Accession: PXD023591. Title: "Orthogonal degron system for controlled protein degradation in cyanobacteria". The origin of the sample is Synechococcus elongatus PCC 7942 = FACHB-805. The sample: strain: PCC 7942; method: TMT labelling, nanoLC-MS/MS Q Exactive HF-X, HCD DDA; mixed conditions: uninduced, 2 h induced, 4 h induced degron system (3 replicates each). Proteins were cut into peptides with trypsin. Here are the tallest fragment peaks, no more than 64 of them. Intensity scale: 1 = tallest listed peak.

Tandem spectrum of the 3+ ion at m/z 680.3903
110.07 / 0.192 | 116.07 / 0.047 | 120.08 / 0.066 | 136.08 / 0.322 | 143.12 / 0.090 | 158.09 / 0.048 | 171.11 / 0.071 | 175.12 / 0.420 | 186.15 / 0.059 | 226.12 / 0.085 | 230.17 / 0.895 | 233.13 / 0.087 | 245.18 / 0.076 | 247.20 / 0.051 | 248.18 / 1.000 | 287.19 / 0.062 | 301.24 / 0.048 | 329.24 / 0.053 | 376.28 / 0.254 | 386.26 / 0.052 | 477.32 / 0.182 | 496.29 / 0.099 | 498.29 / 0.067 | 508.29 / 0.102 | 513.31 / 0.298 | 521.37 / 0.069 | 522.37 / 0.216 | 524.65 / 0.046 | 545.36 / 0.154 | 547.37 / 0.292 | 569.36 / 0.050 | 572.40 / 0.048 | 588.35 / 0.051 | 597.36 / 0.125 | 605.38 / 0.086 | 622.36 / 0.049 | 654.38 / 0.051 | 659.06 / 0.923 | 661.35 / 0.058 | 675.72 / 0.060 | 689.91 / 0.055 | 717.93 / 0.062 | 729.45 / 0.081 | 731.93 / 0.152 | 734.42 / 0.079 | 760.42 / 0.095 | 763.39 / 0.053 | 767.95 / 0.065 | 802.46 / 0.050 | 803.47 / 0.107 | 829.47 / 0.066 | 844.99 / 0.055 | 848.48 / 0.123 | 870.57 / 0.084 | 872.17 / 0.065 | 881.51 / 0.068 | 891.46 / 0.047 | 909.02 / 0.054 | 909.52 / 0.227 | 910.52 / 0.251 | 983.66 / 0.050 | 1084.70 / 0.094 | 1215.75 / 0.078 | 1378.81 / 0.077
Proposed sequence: [TMT6plex]-GM[Oxidation]AGVYMTLK[TMT6plex]PGAIR, probability 99%
Theoretical neutral mass: 2038.1473 Da
Intensity explained: 46%
Bond coverage: 10 of 14
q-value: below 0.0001
Source protein: Oxalate decarboxylase (Synpcc7942_2388, Q31KK1)
Taxon: Synechococcus elongatus
Observed mass: 2038.149 Da
Order not fixed by the main ion series: G4-V5, P11-I14
Annotated peaks: 136.08 = Imm-Y, 158.09 = y1-NH3, 175.12 = y1, 226.12 = PGA internal, 230.17 = cleaved tag, 287.19 = b1, 496.29 = y5-NH3, 498.29 = b4-CH4SO, 513.31 = y5, 572.40 = TLK[TMT6plex] internal, 597.36 = b5-CH4SO, 659.06 = parent-CH4SO+++, 661.35 = b5, 689.91 = y10++, 760.42 = b6-CH4SO, 767.95 = y12++, 803.47 = y13++, 870.57 = y6, 891.46 = b7-CH4SO, 983.66 = y7, 1084.70 = y8, 1215.75 = y9, 1378.81 = y10